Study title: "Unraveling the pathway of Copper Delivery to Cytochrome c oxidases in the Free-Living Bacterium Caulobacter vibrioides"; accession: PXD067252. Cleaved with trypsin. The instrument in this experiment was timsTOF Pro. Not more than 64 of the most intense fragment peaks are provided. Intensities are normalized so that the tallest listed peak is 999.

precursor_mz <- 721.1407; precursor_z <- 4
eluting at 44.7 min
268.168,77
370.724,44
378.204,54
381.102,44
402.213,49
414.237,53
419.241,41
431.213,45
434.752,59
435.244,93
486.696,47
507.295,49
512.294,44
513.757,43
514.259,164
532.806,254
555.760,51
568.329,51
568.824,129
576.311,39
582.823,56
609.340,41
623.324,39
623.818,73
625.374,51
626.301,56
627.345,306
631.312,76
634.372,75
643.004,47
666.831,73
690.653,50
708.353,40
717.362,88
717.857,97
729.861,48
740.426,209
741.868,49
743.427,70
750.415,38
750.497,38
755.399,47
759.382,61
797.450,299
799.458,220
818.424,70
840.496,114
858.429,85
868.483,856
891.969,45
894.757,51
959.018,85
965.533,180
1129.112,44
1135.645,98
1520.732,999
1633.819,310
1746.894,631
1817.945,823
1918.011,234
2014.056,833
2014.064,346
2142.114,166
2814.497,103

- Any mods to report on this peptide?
  Nope.

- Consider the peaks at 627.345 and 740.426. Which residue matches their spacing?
  For a gap of 113.081, the match is leucine or isoleucine (L/I), with residue mass 113.084.

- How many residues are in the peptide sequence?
  Its length is 26 residues.

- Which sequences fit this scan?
  RVEELIGAPVALLSTSPERDDTILMR
Match probability: 99%
Could also be: none in contention

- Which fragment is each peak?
  419.241: y3 +LMR | 623.324: y10(2+) | 666.831: y11(2+) +S | 717.362: y12(2+) +T | 1520.732: y13 +S | 1633.819: y14 +L | 1746.894: y15 +L | 1817.945: y16 +A | 959.018: y17(2+) +V | 2014.064: y18 +P | 2142.114: y20 +GA | 514.259: b4 | 627.345: b5 +L | 740.426: b6 +I | 370.724: b6(2+) | 797.450: b7 +G | 868.483: b8 +A | 434.752: b8(2+) | 965.533: b9 +P | 532.806: b10(2+) +V | 1135.645: b11 +A | 568.329: b11(2+) | 402.213: y3-17 | 708.353: y12-18(2+) | 609.340: b5-18 | 840.496: a8 | 717.857: y12(2+) iso1